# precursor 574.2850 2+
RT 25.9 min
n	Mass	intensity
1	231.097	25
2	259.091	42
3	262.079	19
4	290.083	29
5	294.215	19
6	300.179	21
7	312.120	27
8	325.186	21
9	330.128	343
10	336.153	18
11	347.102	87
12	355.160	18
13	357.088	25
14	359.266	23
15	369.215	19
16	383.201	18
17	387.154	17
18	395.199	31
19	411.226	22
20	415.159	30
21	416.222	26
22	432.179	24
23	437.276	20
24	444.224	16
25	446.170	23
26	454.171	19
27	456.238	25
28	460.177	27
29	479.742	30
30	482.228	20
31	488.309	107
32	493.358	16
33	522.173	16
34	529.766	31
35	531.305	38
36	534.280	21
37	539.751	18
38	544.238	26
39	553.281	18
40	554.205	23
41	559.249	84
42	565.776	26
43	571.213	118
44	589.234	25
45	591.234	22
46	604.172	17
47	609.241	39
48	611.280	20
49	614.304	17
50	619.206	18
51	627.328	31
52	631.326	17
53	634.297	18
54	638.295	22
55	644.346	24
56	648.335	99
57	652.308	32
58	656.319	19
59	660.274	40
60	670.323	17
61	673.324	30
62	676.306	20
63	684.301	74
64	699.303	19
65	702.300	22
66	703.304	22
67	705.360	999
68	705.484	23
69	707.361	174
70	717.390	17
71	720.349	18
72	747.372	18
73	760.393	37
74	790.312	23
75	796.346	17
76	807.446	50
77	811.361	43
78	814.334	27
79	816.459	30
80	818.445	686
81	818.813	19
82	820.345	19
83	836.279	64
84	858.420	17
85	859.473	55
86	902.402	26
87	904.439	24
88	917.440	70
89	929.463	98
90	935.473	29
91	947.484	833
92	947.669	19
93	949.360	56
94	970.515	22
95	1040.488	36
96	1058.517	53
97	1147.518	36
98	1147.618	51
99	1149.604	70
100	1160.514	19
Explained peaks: 359.266 -> y3 +IVK; 488.309 -> y4 +E; 648.335 -> y5 +C(+57.02); 705.360 -> y6 +G; 818.445 -> y7 +L; 947.484 -> y8 +E; 330.128 -> b3 +AEE; 660.274 -> b6 +LGC(+57.02); 902.402 -> b8 +EI; 929.463 -> y8-H2O; 1058.517 -> y9-H2O; 529.766 -> y9-H2O++; 312.120 -> b3-H2O; 482.228 -> b5-H2O; 565.776 -> precursor-NH3++; 231.097 -> int. EE-CO; 259.091 -> int. EE; 290.083 -> int. C(+57.02)E; 347.102 -> int. GC(+57.02)E
Ranking:
  AEELGC(+57.02)EIVK 99%
Monoisotopic mass: 1146.5591 Da | Precursor error: -3.2 ppm | Share of listed intensity explained: 59% | Cleavages seen: 7 of 9 | Neutral mass: 1146.555 Da | Order not shown by the fragments: A1-E2, V9-K10

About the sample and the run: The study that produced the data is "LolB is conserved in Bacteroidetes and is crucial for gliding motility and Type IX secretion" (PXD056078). Organism of origin: Flavobacterium johnsoniae. Protein cleavage by trypsin. Tandem mass spectra were obtained on timsTOF Pro.